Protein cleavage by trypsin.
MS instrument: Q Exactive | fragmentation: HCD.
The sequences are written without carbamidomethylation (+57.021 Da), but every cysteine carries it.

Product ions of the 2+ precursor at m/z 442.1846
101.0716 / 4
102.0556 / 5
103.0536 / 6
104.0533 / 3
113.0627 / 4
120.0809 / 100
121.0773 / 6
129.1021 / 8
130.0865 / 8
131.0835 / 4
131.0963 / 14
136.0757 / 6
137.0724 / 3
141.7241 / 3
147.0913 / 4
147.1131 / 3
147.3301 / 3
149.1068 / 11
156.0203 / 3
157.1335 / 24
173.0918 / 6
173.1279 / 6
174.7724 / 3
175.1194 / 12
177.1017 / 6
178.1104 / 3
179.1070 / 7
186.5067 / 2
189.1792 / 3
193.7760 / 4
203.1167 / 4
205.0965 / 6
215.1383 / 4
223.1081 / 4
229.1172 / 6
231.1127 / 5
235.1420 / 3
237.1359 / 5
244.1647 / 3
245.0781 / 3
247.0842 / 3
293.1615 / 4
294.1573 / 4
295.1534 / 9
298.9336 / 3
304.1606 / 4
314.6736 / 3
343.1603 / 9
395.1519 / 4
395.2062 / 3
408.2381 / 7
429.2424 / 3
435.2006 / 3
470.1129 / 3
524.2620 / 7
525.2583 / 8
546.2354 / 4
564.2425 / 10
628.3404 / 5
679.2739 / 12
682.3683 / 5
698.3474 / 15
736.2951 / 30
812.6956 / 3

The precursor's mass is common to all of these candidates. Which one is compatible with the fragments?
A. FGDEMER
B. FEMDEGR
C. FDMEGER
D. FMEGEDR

The answer is A, FGDEMER. For the b and y ions, the match counts are 7 for A, 2 for B, 3 for C and 2 for D.

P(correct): 99%
What each peak is:
102.0556	E immonium
104.0533	M immonium
120.0809	F immonium
175.1194	y1
177.1017	a2
205.0965	b2
245.0781	int DE
304.1606	y2
435.2006	y3
546.2354	y4-H2O
564.2425	y4
679.2739	y5
736.2951	y6